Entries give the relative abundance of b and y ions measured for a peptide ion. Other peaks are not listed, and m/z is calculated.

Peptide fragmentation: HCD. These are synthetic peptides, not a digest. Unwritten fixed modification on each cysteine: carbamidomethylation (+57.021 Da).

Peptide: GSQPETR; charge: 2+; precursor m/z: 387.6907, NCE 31
[
145.061 : 60 b2
175.119 : 180 y1
251.635 : 70 y4^2+
276.167 : 260 y2
370.172 : 20 b4
405.209 : 60 y3
502.262 : 1000 y4
630.321 : 70 y5
]

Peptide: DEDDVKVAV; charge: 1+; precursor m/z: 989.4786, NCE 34
[
189.123 : 10 y2
245.077 : 430 b2
288.192 : 10 y3
360.104 : 230 b3
416.287 : 200 y4
475.131 : 1000 b4
515.355 : 40 y5
574.199 : 280 b5
702.294 : 40 b6
801.362 : 280 b7
872.400 : 70 b8
]

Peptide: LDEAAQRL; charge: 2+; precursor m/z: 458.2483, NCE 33
[
132.102 : 140 y1
229.118 : 510 b2
244.153 : 20 y4^2+
288.203 : 90 y2
358.161 : 90 b3
416.262 : 190 y3
429.198 : 20 b4
487.299 : 580 y4
558.336 : 730 y5
687.378 : 970 y6
784.395 : 140 b7
802.405 : 1000 y7
]

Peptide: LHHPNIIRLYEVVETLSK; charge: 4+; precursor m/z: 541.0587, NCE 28
[
147.113 : 120 y1
234.145 : 170 y2
243.135 : 20 b4^2+
251.150 : 180 b2
300.156 : 90 b5^2+
338.697 : 90 y6^2+
347.229 : 70 y3
356.698 : 40 b6^2+
388.209 : 500 b3
448.277 : 250 y4
462.926 : 320 b11^3+
495.949 : 80 b12^3+
528.972 : 30 b13^3+
547.833 : 30 b9^2+
577.319 : 580 y5
592.008 : 790 y15^3+
599.305 : 30 b5
629.364 : 60 b10^2+
637.695 : 110 y16^3+
668.877 : 50 y11^2+
672.374 : 30 b17^3+
676.388 : 400 y6
683.381 : 360 y17^3+
693.886 : 860 b11^2+
725.419 : 210 y12^2+
743.420 : 1000 b12^2+
775.456 : 90 y7
781.961 : 180 y13^2+
792.954 : 150 b13^2+
838.983 : 140 y14^2+
857.475 : 90 b14^2+
887.509 : 130 y15^2+
904.499 : 30 y8
907.999 : 70 b15^2+
]

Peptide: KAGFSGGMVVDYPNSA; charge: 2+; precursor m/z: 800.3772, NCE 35
[
177.087 : 120 y2
291.130 : 120 y3
388.183 : 1000 y4
491.261 : 50 b5
551.246 : 100 y5
605.304 : 90 b7
736.345 : 460 b8
835.413 : 480 b9
934.482 : 230 b10
1049.508 : 530 b11
1212.572 : 210 b12
]

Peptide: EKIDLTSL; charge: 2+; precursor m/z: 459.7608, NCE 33
[
132.102 : 1000 y1
219.134 : 840 y2
258.145 : 130 b2
320.182 : 30 y3
371.229 : 150 b3
486.256 : 140 b4
599.340 : 70 b5
700.388 : 60 b6
]

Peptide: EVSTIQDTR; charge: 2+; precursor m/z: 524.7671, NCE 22
[
175.119 : 30 y1
229.118 : 290 b2
276.167 : 210 y2
316.150 : 40 b3
316.672 : 60 y5^2+
367.196 : 80 y6^2+
391.194 : 300 y3
410.712 : 270 y7^2+
417.198 : 30 b4
460.246 : 20 y8^2+
519.252 : 990 y4
530.282 : 40 b5
632.336 : 400 y5
658.341 : 10 b6
733.384 : 210 y6
773.368 : 30 b7
820.416 : 1000 y7
]

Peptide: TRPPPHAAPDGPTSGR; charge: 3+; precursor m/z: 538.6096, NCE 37
[
175.119 : 40 y1
226.634 : 410 b4^2+
258.156 : 110 b2
275.161 : 210 b5^2+
319.172 : 30 y3
343.690 : 1000 b6^2+
355.209 : 150 b3
379.209 : 540 b7^2+
393.691 : 150 y8^2+
414.727 : 90 b8^2+
429.209 : 30 y9^2+
452.262 : 40 b4
517.273 : 100 y5
533.257 : 30 y11^2+
549.314 : 90 b5
574.294 : 920 y6
630.310 : 40 y13^2+
686.373 : 90 b6
689.321 : 210 y7
757.410 : 40 b7
786.374 : 620 y8
828.448 : 60 b8
857.411 : 210 y9
928.448 : 140 y10
]

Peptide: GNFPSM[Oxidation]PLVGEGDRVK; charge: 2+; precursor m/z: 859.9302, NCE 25
[
147.113 : 10 y1
172.072 : 90 b2
319.140 : 80 b3
402.282 : 80 y3
416.193 : 20 b4
574.331 : 70 y5
608.821 : 20 y11^2+
650.260 : 90 b6
700.864 : 1000 y13^2+
760.395 : 280 y7
774.398 : 410 y14^2+
786.877 : 50 b15^2+
959.466 : 70 b9
1069.600 : 420 y10
1145.530 : 20 b11
1216.635 : 30 y11
1303.667 : 40 y12
1317.578 : 20 b13
1400.720 : 120 y13
]

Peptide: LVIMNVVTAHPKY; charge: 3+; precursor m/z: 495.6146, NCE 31
[
182.081 : 250 y1
213.160 : 1000 b2
272.648 : 10 y4^2+
308.166 : 20 y5^2+
310.176 : 40 y2
326.244 : 110 b3
358.690 : 50 y6^2+
407.229 : 620 y3
408.224 : 180 y7^2+
457.284 : 30 b4
457.758 : 40 y8^2+
514.780 : 210 y9^2+
544.288 : 160 y4
571.327 : 60 b5
580.300 : 310 y10^2+
615.325 : 160 y5
636.842 : 240 y11^2+
652.381 : 30 b12^2+
670.396 : 50 b6
686.376 : 50 y12^2+
716.373 : 730 y6
815.441 : 920 y7
914.509 : 250 y8
1028.552 : 480 y9
1159.593 : 130 y10
]

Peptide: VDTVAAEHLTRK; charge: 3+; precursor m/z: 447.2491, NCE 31
[
147.113 : 300 y1
215.103 : 460 b2
303.214 : 40 y2
316.150 : 160 b3
327.706 : 170 y5^2+
404.262 : 170 y3
427.746 : 260 y7^2+
463.264 : 1000 y8^2+
512.799 : 420 y9^2+
517.346 : 180 y4
519.267 : 20 b10^2+
557.293 : 60 b6
563.322 : 830 y10^2+
620.836 : 820 y11^2+
654.405 : 290 y5
783.447 : 180 y6
854.484 : 230 y7
925.521 : 380 y8
1024.590 : 30 y9
]

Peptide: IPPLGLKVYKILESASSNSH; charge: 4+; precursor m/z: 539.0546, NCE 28
[
156.077 : 110 y1
211.144 : 120 b2
243.109 : 20 y2
266.112 : 30 y5^2+
301.630 : 10 y6^2+
357.152 : 20 y3
444.184 : 50 y4
478.302 : 10 b5
531.216 : 160 y5
555.358 : 60 b10^2+
578.312 : 20 y16^3+
602.253 : 40 y6
611.900 : 60 b11^2+
616.007 : 20 y17^3+
648.358 : 870 y18^3+
668.331 : 30 y12^2+
680.709 : 1000 y19^3+
689.285 : 90 y7
717.865 : 30 y13^2+
781.912 : 20 y14^2+
818.328 : 60 y8
866.965 : 20 y16^2+
931.412 : 40 y9
]

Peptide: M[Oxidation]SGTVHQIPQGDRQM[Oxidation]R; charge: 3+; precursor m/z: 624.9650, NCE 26
[
622.812 : 500 y10^2+
691.341 : 1000 y11^2+
740.875 : 500 y12^2+
819.910 : 500 y14^2+
]